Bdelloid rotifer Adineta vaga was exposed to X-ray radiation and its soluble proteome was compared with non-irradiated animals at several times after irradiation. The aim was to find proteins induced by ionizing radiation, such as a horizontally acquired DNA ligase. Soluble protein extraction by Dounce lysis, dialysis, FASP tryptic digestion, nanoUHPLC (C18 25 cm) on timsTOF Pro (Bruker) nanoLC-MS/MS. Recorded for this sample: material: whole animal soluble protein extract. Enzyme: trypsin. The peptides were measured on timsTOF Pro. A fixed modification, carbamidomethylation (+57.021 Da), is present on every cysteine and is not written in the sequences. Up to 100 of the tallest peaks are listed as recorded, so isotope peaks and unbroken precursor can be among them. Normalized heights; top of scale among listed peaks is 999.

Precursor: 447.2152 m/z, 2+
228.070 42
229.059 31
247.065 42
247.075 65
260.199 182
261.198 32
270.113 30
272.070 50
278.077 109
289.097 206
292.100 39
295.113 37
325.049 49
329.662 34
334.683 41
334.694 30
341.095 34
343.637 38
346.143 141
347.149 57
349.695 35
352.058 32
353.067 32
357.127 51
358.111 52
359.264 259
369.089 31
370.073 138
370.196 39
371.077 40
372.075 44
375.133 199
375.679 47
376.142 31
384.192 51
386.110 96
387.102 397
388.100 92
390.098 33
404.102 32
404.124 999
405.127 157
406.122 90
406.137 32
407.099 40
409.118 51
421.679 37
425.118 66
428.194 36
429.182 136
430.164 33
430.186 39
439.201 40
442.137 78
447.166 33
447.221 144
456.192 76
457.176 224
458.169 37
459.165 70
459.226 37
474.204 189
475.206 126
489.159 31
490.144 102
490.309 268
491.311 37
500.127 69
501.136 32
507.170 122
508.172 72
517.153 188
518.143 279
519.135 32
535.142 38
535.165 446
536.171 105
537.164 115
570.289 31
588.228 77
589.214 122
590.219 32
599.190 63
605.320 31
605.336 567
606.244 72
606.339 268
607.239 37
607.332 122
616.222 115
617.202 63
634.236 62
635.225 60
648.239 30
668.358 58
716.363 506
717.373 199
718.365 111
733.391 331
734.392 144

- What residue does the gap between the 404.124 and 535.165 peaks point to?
  The step is 131.041; methionine (M) has residue mass 131.040 and matches it.

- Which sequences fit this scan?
  CQDMVIK
Est. probability: 98%
Other candidates: nothing close

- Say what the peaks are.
  - 404.124: b3
- 605.336: y5
- 716.363: y6-NH3
- 535.165: b4
- 387.102: b3-NH3
- 733.391: y6
- 518.143: b4-NH3
- 490.309: y4
- 606.339: y5 iso1
- 359.264: y3
- 289.097: b2
- 375.133: internal QDM
- 717.373: y6-NH3 iso1
- 474.204: internal QDMV
- 517.153: b4-H2O
- 260.199: y2
- 405.127: b3 iso1
- 734.392: y6 iso1
- 346.143: internal DMV
- 475.206: internal QDMV iso1
- 507.170: a4
- 616.222: b5-H2O
- 536.171: b4 iso1
- 386.110: b3-H2O
- 508.172: a4 iso1
- 247.075: internal DM
- 617.202: b5-NH3
- 634.236: b5
- 347.149: internal DMV iso1
- 272.070: b2-NH3
- 459.226: internal DMVI
- 491.311: y4 iso1